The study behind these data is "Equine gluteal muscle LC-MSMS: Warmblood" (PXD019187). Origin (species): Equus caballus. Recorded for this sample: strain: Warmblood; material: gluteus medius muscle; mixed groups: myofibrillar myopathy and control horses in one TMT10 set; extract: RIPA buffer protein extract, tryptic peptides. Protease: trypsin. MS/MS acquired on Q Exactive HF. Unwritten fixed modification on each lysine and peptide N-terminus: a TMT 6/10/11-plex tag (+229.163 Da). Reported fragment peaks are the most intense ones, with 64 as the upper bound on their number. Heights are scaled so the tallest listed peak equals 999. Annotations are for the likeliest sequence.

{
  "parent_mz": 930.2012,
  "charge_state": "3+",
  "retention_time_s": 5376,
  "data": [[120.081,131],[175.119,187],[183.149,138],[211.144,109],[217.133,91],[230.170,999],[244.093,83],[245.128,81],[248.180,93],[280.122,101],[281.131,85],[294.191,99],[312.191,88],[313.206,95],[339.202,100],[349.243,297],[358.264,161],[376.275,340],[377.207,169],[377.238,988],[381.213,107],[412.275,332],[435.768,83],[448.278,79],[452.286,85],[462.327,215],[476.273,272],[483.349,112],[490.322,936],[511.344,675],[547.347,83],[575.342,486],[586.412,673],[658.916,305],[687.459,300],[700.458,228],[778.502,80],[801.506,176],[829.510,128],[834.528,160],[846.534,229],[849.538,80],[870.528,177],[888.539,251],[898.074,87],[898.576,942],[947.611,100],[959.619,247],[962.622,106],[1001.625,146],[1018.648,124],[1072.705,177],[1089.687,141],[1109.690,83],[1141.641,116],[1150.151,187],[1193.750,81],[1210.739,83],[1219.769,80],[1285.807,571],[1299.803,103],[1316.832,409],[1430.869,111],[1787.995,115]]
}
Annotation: {"175.119": "y1", "846.534": "y5", "959.619": "y6", "1072.705": "y7", "1219.769": "y8", "1316.832": "y9", "658.916": "y9(2+)", "1430.869": "y10", "1787.995": "y13", "1150.151": "y18(2+)", "377.238": "b1", "490.322": "b2", "700.458": "b4", "801.506": "b5", "888.539": "b6", "1001.625": "b7", "829.510": "y5-NH3", "1299.803": "y9-NH3", "1141.641": "y18-NH3(2+)", "870.528": "b6-H2O", "349.243": "a1", "462.327": "a2", "183.149": "internal LP-CO", "211.144": "internal LP", "217.133": "internal PF-CO", "244.093": "internal NE", "245.128": "internal PF", "312.191": "internal PLT", "120.081": "imm(F)", "230.170": "intact tag"}
Assignment: FLPLTSINENNPFLINSIKR
ID confidence: 99%
Modifications: only the fixed ones | Formula: C123[13C]8H212N30[15N]2O34 | Calculated monoisotopic mass: 2787.6053 Da | Error: -8.4 ppm | Bonds covered: 13 of 19 | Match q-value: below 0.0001
Probable second peptide in the scan: M[Oxidation]VVPVAALFTPLK (2+), giving y1 376.275, b2 476.273, b3 575.342, y3 586.412, y4 687.459, y5 834.528, y6 947.611, y7 1018.648, y8 1089.687, y10 1285.807